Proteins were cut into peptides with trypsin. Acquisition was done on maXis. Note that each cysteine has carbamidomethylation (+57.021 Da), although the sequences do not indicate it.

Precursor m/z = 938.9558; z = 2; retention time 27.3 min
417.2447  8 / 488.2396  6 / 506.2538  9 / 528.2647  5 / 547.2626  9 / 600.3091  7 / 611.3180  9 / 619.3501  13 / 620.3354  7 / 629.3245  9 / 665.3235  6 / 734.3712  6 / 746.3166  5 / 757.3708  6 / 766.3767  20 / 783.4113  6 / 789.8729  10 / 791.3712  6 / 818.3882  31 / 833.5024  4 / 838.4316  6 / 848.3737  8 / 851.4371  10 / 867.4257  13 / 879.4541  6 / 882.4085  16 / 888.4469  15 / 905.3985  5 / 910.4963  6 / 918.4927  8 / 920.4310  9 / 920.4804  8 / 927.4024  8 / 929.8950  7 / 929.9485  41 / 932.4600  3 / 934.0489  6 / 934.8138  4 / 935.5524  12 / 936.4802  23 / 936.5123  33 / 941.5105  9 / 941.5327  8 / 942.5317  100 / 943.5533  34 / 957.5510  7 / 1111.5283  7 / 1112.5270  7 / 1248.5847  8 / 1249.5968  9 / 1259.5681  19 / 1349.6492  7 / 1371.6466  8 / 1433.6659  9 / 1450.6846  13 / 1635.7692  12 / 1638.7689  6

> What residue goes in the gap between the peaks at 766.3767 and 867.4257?
The two peaks differ by 101.0490; this matches threonine (T), residue mass 101.0477.

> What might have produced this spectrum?
IQGQTTHTFEDLNSSAK [99%]

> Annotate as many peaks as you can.
y(5)-H2O: 488.2396
y(5): 506.2538
y(10)-H2O 2+: 547.2626
b(6)-H2O: 611.3180
y(6): 619.3501
b(6): 629.3245
y(7): 734.3712
b(7): 766.3767
y(14) 2+: 789.8729
y(15) 2+: 818.3882
b(8): 867.4257
y(16) 2+: 882.4085
precursor-H2O 2+: 929.9485
y(10): 1111.5283
y(10) isotope: 1112.5270
y(11): 1248.5847
y(11) isotope: 1249.5968
y(12): 1349.6492
b(12): 1371.6466
y(13)-NH3: 1433.6659
y(13): 1450.6846
y(15): 1635.7692

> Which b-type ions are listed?
b6, b7, b8 and b12.

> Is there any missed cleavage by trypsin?
The peptide contains none.